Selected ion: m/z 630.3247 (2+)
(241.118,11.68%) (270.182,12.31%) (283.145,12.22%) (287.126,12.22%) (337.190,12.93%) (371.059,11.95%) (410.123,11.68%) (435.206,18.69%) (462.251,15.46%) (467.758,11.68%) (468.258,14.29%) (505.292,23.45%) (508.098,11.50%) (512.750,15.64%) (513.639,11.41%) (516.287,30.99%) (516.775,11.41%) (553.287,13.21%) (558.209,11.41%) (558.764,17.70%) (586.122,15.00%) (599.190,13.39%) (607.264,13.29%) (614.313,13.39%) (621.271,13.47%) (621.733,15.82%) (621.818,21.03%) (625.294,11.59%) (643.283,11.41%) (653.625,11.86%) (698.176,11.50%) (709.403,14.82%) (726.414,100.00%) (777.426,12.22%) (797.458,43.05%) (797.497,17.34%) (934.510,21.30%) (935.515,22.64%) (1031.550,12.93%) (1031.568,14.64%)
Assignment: NNPHAPQNIVR
Match confidence: 75%
Alternatives: something unlisted 25%
Observed mass: 1258.635 Da
Ion assignments: 467.758: y8^2 | 516.287: y9^2 | 621.818: prec-17^2 | 709.403: y6-17 | 726.414: y6 | 797.458: y7 | 934.510: y8 | 935.515: y8 M+1 | 1031.568: y9

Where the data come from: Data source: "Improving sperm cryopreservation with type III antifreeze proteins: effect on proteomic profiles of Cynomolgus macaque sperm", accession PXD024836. Enzyme: trypsin. Instrument for these spectra: timsTOF Pro.